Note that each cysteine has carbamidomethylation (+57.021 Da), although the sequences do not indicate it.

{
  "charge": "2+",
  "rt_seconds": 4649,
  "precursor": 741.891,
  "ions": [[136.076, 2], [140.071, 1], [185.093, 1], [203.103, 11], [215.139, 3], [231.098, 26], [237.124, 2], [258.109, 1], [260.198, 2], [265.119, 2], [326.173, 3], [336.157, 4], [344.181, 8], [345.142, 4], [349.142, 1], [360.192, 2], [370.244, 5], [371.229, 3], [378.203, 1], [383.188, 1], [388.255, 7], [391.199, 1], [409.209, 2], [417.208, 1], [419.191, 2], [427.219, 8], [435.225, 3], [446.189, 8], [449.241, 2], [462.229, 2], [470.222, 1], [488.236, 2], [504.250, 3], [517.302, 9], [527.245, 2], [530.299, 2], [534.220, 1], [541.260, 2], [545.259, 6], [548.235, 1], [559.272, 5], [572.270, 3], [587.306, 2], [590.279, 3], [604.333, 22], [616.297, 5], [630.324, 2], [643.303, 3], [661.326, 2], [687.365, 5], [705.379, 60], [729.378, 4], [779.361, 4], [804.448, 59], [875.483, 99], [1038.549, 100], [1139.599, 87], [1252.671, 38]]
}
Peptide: TELTYAVTSEQIK - almost certain, 99%
PTMs: none | Chemical formula: C65H107N15O24 | Explained intensity: 91% | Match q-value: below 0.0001 | Protein: acid phosphatase (BN1205_070530, A0A0F7VDV9) | Protein positions: 144-156 | Taxon: Toxoplasma gondii | Measured neutral mass: 1481.767 Da | Order not shown by the fragments: T1-E2, I12-K13
Ion assignments: 136.076 = imm. Y; 203.103 = a2; 215.139 = internal LT; 231.098 = b2; 237.124 = internal TY-CO; 258.109 = internal EQ; 260.198 = y2; 265.119 = internal TY; 326.173 = b3-H2O; 336.157 = internal TYA; 344.181 = b3; 345.142 = internal SEQ; 360.192 = internal LTY-H2O; 370.244 = y3-H2O; 371.229 = y3-NH3; 378.203 = internal LTY; 388.255 = y3; 427.219 = b4-H2O; 435.225 = internal TYAV; 446.189 = internal TSEQ; 449.241 = internal LTYA; 517.302 = y4; 587.306 = y5-NH3; 590.279 = b5-H2O; 604.333 = y5; 661.326 = b6-H2O; 687.365 = y6-H2O; 705.379 = y6; 804.448 = y7; 875.483 = y8; 1038.549 = y9; 1139.599 = y10; 1252.671 = y11

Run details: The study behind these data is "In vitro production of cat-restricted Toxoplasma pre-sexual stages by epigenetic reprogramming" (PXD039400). The study covers Homo sapiens and Toxoplasma gondii RH. Sample conditions: strain: RH AP2XII-1 mAID / AP2XI-2 mAID; material: infected human foreskin fibroblast cells; genotype: AP2XII-1 and AP2XI-2 conditional double knockdown (auxin-inducible degron); treatment: indole-3-acetic acid (AP2 depletion); time: 48 h; medium: DMEM with 10% fetal bovine serum. Peptides were produced with trypsin as the protease. Measurements were performed with Q Exactive HF as the instrument.